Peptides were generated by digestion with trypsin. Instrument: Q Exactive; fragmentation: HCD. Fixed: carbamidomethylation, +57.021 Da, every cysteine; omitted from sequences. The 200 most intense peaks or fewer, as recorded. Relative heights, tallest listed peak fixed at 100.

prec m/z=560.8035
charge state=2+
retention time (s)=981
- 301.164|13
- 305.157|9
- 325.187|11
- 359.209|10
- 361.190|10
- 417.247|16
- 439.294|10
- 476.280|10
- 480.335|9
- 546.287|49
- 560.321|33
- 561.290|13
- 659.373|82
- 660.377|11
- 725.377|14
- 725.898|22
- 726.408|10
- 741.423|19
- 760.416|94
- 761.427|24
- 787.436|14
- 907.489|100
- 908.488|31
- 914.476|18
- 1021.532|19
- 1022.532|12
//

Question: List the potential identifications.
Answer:
#1 VNFTIEELR (confidence 99%)

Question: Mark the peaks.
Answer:
361.190  b3
417.247  y3
546.287  y4
659.373  y5
660.377  y5 13C
760.416  y6
907.489  y7
908.488  y7 13C
1021.532  y8
1022.532  y8 13C

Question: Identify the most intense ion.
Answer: The annotation at m/z 907.489 is y7, which stands for the last 7 residues (FTIEELR), charge 1+.

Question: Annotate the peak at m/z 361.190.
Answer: At m/z 361.190 the ion is b3, which denotes the first 3 residues (VNF), charge 1+.